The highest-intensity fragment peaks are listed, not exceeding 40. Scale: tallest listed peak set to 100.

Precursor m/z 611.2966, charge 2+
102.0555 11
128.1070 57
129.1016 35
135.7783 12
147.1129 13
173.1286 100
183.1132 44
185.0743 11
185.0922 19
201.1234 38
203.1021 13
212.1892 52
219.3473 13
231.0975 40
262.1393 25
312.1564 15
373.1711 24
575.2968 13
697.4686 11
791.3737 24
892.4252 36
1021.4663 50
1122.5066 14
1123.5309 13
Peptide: VTETSEAIEDK
Probability correct: 0.99
Other possibilities: n/a
PTMs: none | Precursor error: +1.2 ppm | Backbone bonds with an ion: 7 of 10 | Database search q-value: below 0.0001 | Residues the ladder does not order: S5-E6, A7-E9
Ion assignments:
147.1129 y1
262.1393 y2
575.2968 y5
791.3737 y7
892.4252 y8
1021.4663 y9
1122.5066 y10
201.1234 b2
129.1016 y1-H2O
373.1711 y3-H2O
183.1132 b2-H2O
312.1564 b3-H2O
173.1286 a2
203.1021 TE-CO internal
231.0975 TE internal
102.0555 immonium E

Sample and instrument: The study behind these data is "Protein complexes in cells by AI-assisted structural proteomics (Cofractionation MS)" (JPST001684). Taxonomy: Bacillus subtilis subsp. subtilis str. 168. The sample: strain: 168. Protease for the digest: trypsin. The measurements were made on Q Exactive.